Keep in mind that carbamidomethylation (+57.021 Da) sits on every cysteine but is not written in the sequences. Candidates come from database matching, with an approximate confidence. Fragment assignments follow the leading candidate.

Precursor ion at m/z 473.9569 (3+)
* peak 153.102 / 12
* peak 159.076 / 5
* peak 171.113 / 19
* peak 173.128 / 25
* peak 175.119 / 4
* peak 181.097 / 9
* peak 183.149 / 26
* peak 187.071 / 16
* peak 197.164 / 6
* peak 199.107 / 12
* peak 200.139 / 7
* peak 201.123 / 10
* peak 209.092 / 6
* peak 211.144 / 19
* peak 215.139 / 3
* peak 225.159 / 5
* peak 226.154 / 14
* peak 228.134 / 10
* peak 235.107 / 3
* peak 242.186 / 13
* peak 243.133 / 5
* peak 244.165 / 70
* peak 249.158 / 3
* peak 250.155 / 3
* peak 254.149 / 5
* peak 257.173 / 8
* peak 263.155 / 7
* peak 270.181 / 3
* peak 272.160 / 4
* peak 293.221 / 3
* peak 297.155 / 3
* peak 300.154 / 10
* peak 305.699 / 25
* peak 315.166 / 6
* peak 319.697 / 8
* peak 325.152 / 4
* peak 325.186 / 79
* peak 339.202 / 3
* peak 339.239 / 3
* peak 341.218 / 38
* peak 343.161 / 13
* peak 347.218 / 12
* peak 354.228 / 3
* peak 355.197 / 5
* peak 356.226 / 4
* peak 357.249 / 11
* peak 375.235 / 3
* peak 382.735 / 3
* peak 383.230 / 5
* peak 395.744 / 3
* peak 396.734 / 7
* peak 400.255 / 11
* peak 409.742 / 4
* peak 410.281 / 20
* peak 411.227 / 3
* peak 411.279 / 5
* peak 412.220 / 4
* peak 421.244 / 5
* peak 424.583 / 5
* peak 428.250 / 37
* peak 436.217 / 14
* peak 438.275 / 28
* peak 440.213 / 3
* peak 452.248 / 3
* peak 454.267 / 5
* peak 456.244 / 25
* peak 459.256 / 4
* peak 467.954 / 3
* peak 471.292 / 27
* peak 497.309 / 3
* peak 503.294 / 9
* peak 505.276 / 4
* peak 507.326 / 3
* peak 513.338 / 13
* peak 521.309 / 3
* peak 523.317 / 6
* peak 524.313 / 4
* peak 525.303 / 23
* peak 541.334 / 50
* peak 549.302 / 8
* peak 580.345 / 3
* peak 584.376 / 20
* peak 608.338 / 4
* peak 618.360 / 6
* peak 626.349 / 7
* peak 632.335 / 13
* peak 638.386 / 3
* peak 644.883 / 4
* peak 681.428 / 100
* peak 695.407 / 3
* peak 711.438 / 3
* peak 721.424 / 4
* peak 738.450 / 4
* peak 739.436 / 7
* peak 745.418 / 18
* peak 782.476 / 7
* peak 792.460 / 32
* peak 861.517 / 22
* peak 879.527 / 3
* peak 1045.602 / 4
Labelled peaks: y2 +PK at 244.17 | y3 +L at 357.25 | y4 +N at 471.29 | y5 +I at 584.38 | y6 +P at 681.43 | y6++ at 341.22 | y7 +T at 782.48 | y8 +P at 879.53 | b2 +LK at 242.19 | b4 +GE at 428.25 | b5 +I at 541.33 | b6 +P at 638.39 | b6++ at 319.70 | b7 +T at 739.44 | y2-H2O at 226.15 | y3-H2O at 339.24 | y4-NH3 at 454.27 | y7-H2O++ at 382.74 | y7-NH3++ at 383.23 | y8-H2O at 861.52 | y12-H2O++ at 644.88 | b2-NH3 at 225.16 | b4-NH3 at 411.23 | b7-H2O at 721.42 | b8-H2O++ at 409.74 | b10-H2O at 1045.60 | a4 at 400.26 | a5 at 513.34 | a7 at 711.44 | parent-H2O+++ at 467.95 | int KGE-H2O at 297.16 | int GEI at 300.15 | int KGE at 315.17 | int PIN at 325.19
Top hit: LKGEIPTPINLPK
ID confidence: 0.99
PTMs: none; Explained intensity: 51%; Protein: Oligopeptide/dipeptide ABC transporter, ATP-binding protein (SPO3778, Q5LLY7); Position in protein: 287-299; Observed mass: 1418.849 Da
Apparently also in the isolation window: SLLEQLSR, 2+, precursor 473.27. Ions: y1 at 175.12 | b2 at 201.12 | y3 at 375.24 | y4 at 503.29 | y5 at 632.34 | y6 at 745.42

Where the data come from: The study's record names Alteromonas macleodii and Ruegeria pomeroyi DSS-3. Conditions of this sample: strain: DSS-3; material: cells; medium: acetate. Peptides were generated by digestion with trypsin. Spectrometer: Orbitrap Fusion.